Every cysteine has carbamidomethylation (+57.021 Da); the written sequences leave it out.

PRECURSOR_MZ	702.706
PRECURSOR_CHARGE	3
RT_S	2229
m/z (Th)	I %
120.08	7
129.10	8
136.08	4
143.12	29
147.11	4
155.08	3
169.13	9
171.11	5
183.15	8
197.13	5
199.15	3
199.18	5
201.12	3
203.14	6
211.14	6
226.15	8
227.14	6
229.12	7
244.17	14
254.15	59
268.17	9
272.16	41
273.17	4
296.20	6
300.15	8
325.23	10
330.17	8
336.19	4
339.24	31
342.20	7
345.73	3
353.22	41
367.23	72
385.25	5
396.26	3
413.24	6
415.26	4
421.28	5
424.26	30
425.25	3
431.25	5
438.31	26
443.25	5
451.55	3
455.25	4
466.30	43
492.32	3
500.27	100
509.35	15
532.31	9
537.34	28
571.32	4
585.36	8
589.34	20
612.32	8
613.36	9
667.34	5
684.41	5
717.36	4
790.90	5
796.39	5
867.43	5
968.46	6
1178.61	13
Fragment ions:
* 147.11 = y1 +K
* 612.32 = y11²⁺
* 790.90 = y14²⁺ +LDE
* 300.15 = b3 +ADI
* 413.24 = b4 +L
* 129.10 = y1-H2O
* 1178.61 = b11-NH3
* 272.16 = a3
Best hit: ADILLLDEPTNHLDVSNVK (0.90)
Formula: C92H152N24O32 | Calculated monoisotopic mass: 2105.1004 Da | Bond coverage: 5 of 18 | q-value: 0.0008 | Protein match: [NU+] prion formation protein 1 (NEW1, Q08972) | Protein positions: 706-724 | Species: Saccharomyces cerevisiae | Measured neutral mass: 2105.096 Da

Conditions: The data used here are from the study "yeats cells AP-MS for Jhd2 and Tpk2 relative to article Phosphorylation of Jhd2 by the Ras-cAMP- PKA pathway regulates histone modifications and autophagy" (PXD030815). Sample organism: Saccharomyces cerevisiae. Sample details: material: affinity-purified protein complexes from cell lysate; medium: YPD rich medium; time: grown to OD600 1.0; extract: anti-FLAG or IgG bead affinity purification, on-bead trypsin digest. The enzyme used for digestion was trypsin. The peptide ions were fragmented by HCD; the mass spectrometer was Q Exactive HF.